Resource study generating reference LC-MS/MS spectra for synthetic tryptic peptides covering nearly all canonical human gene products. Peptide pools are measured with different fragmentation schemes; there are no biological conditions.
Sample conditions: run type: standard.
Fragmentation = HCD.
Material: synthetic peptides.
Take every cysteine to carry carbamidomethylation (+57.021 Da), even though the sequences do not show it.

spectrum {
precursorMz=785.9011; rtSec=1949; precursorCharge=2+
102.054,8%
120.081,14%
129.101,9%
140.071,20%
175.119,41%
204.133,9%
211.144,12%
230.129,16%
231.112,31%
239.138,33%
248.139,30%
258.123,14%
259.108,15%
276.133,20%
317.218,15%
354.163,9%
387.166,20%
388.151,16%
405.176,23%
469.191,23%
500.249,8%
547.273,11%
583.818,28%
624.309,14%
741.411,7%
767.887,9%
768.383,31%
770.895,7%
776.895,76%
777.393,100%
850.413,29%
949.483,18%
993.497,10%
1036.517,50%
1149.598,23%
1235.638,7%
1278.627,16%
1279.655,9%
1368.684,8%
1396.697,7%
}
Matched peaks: [(102.054, "immonium E"), (120.081, "immonium F"), (175.119, "y1"), (248.139, "a2"), (258.123, "b2-H2O"), (259.108, "b2-NH3"), (276.133, "b2"), (387.166, "b3-H2O"), (388.151, "b3-NH3"), (405.176, "b3"), (500.249, "b4-H2O"), (583.818, "y10 2+"), (624.309, "y5"), (776.895, "precursor-H2O 2+"), (777.393, "precursor-NH3 2+"), (850.413, "y7-NH3"), (949.483, "y8-NH3"), (1036.517, "y9-NH3"), (1149.598, "y10-NH3")]
Peptide candidates:
1) QFEISVSRSQSFR (prob. 0.90)
PTMs: none
Theoretical neutral mass: 1569.7900 Da
Share of listed intensity explained: 64%
Bonds covered: 4 of 12
Precursor neutral mass: 1569.788 Da
Order taken from the database: Q1-F2, I4-R8, S9-F12